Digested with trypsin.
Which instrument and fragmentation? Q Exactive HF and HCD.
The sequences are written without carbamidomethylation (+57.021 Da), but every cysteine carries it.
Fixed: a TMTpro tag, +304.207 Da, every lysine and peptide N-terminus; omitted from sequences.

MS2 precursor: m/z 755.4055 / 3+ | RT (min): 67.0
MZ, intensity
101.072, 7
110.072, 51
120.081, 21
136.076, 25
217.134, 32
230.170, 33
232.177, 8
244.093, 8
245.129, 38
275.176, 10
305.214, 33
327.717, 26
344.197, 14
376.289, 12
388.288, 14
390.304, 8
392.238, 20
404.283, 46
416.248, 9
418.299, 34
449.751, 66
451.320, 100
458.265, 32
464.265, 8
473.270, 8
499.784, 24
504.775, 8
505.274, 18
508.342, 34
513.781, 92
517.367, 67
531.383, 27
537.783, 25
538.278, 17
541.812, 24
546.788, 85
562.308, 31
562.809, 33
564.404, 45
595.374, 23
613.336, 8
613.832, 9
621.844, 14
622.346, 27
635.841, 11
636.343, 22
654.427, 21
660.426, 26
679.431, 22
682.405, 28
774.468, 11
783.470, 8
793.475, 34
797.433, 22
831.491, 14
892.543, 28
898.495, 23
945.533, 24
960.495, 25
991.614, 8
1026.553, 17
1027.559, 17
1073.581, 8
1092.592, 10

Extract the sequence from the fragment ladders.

A neutral mass of 2263.195 Da follows from the precursor at m/z 755.4055 with charge 3+.

y ladder (C-terminus first), start = water + proton (19.018):
y1 451.320: +432.302 = K(+304.21)
y2 508.342: +57.022 = G
y3 595.374: +87.032 = S
y4 682.405: +87.031 = S
y5 797.433: +115.028 = D
y6 960.495: +163.062 = Y
y7 1073.581: +113.086 = L/I
Remaining mass between the last y ion and MH+: 1190.62 = residues not identified by this step

With a proton (1.007) as the starting point, the b ladder from the N-terminus reads:
b1 418.299: +417.292 = L/I with the terminal +304.21
b2 531.383: +113.084 = L/I
b3 660.426: +129.043 = E
b4 774.468: +114.042 = N
b5 831.491: +57.023 = G
b6 945.533: +114.042 = N

Across the two ladders, b 945.533 to the complement of y 1073.581: 246.10 = maybe M(+15.99) + V; order not shown

So far the sequence reads LLENGN<gap 246.10>LYDSSGK, with masses in place of the unread parts. L stands for leucine or isoleucine, which have the same mass.

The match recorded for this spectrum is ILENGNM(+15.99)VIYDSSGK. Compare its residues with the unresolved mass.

- M(+15.99)V: calculated 246.104, observed 246.10
Whole peptide: calculated 2263.202 Da, measured 2263.195.

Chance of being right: 99%
Assigned peaks: 136.076 imm. Y, 305.214 whole tag, 390.304 a1+, 418.299 b1+, 451.320 y1+, 508.342 y2+, 531.383 b2+, 595.374 y3+, 660.426 b3+, 682.405 y4+, 774.468 b4+, 797.433 y5+, 831.491 b5+, 945.533 b6+, 960.495 y6+, 1073.581 y7+